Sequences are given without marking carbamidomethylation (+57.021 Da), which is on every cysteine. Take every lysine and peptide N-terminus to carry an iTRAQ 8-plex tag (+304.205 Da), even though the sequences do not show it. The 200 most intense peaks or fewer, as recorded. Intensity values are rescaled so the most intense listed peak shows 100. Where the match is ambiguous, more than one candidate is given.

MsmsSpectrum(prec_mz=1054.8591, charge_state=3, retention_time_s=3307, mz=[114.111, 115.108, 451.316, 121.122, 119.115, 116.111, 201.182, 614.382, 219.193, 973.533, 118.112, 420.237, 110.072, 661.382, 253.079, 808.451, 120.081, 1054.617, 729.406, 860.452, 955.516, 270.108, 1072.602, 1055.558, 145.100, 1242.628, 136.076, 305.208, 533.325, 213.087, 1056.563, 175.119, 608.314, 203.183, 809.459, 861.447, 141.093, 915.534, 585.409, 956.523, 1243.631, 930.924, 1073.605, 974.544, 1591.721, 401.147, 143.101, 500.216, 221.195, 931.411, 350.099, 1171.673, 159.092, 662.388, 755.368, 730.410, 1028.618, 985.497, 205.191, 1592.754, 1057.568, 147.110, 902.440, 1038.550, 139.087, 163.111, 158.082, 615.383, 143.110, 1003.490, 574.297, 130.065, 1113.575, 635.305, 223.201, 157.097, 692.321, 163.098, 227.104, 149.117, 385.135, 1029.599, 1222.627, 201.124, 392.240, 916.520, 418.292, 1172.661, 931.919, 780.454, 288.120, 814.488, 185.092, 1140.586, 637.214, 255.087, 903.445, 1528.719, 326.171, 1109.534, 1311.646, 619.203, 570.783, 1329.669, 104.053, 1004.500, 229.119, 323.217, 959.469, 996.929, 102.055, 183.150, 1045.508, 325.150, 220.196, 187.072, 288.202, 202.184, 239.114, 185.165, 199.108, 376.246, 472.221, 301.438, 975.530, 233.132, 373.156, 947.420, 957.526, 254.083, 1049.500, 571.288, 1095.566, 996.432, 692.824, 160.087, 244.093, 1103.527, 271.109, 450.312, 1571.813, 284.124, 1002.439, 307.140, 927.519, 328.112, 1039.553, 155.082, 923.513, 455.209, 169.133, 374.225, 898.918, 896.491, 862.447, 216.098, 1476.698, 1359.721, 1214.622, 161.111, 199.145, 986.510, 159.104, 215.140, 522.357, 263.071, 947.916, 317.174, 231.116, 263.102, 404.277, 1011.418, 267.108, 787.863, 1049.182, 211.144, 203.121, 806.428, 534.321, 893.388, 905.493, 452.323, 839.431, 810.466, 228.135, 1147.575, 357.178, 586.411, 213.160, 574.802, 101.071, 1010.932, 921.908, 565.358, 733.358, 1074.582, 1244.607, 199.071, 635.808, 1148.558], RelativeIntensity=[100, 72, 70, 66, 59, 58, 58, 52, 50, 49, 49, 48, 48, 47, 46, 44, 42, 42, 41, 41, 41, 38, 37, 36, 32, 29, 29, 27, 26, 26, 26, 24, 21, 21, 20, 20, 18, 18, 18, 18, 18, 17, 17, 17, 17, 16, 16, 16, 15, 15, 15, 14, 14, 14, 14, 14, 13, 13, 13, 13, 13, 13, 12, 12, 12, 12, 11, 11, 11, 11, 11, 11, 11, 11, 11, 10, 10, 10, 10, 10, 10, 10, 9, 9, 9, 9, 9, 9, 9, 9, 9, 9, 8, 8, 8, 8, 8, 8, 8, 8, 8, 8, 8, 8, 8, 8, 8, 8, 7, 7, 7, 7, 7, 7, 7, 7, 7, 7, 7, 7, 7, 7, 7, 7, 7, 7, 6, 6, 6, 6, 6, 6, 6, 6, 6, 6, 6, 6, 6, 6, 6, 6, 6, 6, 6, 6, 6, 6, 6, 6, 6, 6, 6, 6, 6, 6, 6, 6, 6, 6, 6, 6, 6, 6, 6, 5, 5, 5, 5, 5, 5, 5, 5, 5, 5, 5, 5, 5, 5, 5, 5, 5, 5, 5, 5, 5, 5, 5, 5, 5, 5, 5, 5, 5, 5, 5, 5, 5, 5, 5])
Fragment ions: 451.316 y1 +K; 614.382 y2 +Y; 729.406 y3 +D; 860.452 y4 +M; 973.533 y5 +L; 1072.602 y6 +V; 1171.673 y7 +V; 1359.721 y9 +GM; 1571.813 y11 +PD; 420.237 b1 +D; 533.325 b2 +L; 661.382 b3 +Q; 808.451 b4 +F; 955.516 b5 +F; 1113.575 b7 +TG; 1242.628 b8 +E; 1329.669 b9 +S; 1476.698 b10 +M(ox); 1591.721 b11 +D; 1038.550 b6-H2O; 1095.566 b7-H2O; 1311.646 b9-H2O; 392.240 a1; 780.454 a4; 927.519 a5; 1049.182 precursor-NH3 3+; 270.108 int. PDG; 288.120 int. TGE; 328.112 int. DPD; 350.099 int. SM(ox)D; 385.135 int. DPDG; 401.147 int. PDGM; 500.216 int. PDGMV; 101.071 Imm-Q; 102.055 Imm-E; 104.053 Imm-M; 136.076 Imm-Y; 114.111 reporter; 115.108 reporter; 116.111 reporter; 118.112 reporter; 119.115 reporter; 121.122 reporter; 271.109 int. PDG isotope; 452.323 y1 isotope; 615.383 y2 isotope; 662.388 b3 isotope; 730.410 y3 isotope; 809.459 b4 isotope; 810.466 b4 2nd isotope; 956.523 b5 isotope; 957.526 b5 2nd isotope; 974.544 y5 isotope; 1039.553 b6-H2O isotope; 1073.605 y6 isotope; 1243.631 b8 isotope
Candidates, best first: {"DLQFFTGESM(ox)DPDGMVVLMDYK": "medium", "DLQFFTGESMDPDGM(ox)VVLMDYK": "very low"}
Neutral mass: 3161.555 Da

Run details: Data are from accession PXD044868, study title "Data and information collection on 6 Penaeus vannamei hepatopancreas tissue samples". The sample derives from Penaeus vannamei. Conditions of this sample: material: hepatopancreas; treatment: white spot syndrome virus infection; time: 12 h post infection. The peptides come from proteins digested with trypsin. Instrument of acquisition: Q Exactive HF.